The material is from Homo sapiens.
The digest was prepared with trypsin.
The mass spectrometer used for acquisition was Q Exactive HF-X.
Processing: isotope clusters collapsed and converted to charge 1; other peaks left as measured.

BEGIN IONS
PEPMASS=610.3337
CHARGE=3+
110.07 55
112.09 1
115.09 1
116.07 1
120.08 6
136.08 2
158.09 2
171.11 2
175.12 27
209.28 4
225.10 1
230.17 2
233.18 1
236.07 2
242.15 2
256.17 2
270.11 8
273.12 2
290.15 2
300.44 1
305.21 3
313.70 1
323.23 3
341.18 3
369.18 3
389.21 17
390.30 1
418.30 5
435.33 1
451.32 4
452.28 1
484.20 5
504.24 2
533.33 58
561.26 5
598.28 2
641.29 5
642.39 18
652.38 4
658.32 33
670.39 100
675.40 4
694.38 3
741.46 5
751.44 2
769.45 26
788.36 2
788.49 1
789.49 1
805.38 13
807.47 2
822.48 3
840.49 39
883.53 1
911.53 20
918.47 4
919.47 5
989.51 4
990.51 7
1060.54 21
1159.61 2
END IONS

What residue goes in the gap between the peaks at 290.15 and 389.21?
Between the peaks lies a gap of 99.06, matching valine (V), for which the residue mass is 99.07.

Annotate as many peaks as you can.
- b(3), 670.39
- b(2), 533.33
- imm(H), 110.07
- b(5), 840.49
- y(6), 658.32
- y(1), 175.12
- b(4), 769.45
- y(10), 1060.54
- b(6), 911.53
- a(3), 642.39
- y(3), 389.21
- y(7), 805.38
- int PGD, 270.11
- imm(F), 120.08
- b(1), 418.30
- a(4), 741.46
- y(5), 561.26
- int PGDVD, 484.20
- y(6)-NH3, 641.29
- y(9), 989.51
- b(3)-H2O, 652.38
- y(8), 918.47
- tag ion, 305.21
- b(5)-H2O, 822.48
- int PGDV, 369.18
- y(2)-NH3, 273.12
- y(4), 504.24
- y(7)-NH3, 788.36
- int AAL, 256.17
- int VA, 171.11
- y(2), 290.15
- int VAA, 242.15
- y(1)-NH3, 158.09
- y(11), 1159.61
- b(4)-H2O, 751.44
- imm(R-NH3), 112.09
- a(1), 390.30
- a(6), 883.53

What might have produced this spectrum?
(+304.21)-LDHVAALFPGDVDR
How sure: 99%

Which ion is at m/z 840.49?
m/z 840.49 = b(5); the first 5 residues (LDHVA), charge 1+.

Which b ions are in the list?
b1, b2, b3, b4, b5 and b6.

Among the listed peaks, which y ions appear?
y1, y2, y3, y4, y5, y6, y7, y8, y9, y10 and y11.

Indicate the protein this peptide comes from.
Glycogen phosphorylase, brain form (PYGB, P11216), residues 412 to 425.